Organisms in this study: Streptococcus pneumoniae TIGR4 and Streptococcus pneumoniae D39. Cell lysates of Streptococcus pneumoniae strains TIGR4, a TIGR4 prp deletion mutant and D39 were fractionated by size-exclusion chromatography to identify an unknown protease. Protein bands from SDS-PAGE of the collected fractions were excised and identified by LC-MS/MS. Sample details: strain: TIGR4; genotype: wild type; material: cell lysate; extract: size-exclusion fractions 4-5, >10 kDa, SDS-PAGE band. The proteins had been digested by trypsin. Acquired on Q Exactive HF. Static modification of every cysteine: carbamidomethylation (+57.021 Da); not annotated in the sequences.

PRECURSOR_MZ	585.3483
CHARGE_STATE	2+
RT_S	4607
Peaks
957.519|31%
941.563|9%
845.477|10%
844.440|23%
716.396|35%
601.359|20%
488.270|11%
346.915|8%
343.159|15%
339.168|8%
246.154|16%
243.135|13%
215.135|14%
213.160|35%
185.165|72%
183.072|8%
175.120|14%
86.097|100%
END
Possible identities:
1. VILQDLLEAR - possible
2. VLLQDLLEAR - possible
Observed mass: 1168.682 Da
Fragment matches for the first candidate: 86.097 = immonium L/I | 175.120 = y1 | 185.165 = a2 | 213.160 = b2 | 246.154 = y2 | 488.270 = y4 | 601.359 = y5 | 716.396 = y6 | 844.440 = y7 | 957.519 = y8